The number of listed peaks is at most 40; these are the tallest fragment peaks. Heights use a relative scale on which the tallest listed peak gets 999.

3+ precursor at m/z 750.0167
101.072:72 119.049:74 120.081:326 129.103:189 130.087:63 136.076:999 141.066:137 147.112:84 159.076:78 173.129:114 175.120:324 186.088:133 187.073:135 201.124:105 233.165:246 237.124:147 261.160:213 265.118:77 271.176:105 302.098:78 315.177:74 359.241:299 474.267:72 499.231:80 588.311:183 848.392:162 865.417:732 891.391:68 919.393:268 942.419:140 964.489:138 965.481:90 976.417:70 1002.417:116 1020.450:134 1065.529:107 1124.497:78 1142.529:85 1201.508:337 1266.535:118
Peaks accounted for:
175.120	y1+
359.241	y3+
474.267	y4+
588.311	y5+
865.417	y7+
964.489	y8+
1065.529	y9+
187.073	b2+
302.098	b3+
919.393	b8+
1020.450	b9+
271.176	y2-NH3+
848.392	y7-NH3+
1002.417	b9-H2O+
1266.535	b11-H2O+
159.076	a2+
173.129	int. TV-CO
186.088	int. AN
201.124	int. TV
237.124	int. TY-CO
265.118	int. TY
120.081	F immonium
136.076	Y immonium
Peptide candidates:
#1 ADDANRFETYTVNYNDALR (near certain)
Formula: C96H142N28O35
Calculated mass: 2247.0192 Da
Precursor error: +4.0 ppm
Intensity explained: 70%
Bond coverage: 11 of 18
From protein: Signal peptide peptidase SppA, 67K type (HMPREF9195_01271, A0AA87TF01)
Location: 245-263
Neutral mass: 2247.028 Da
Residues whose order the peaks leave open: A1-D2, A4-E8, N13-Y14, A17-L18

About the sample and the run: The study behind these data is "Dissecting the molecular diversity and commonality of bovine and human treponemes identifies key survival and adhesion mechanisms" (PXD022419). The sample: material: cell pellet. Digested with trypsin. Instrument: Q Exactive.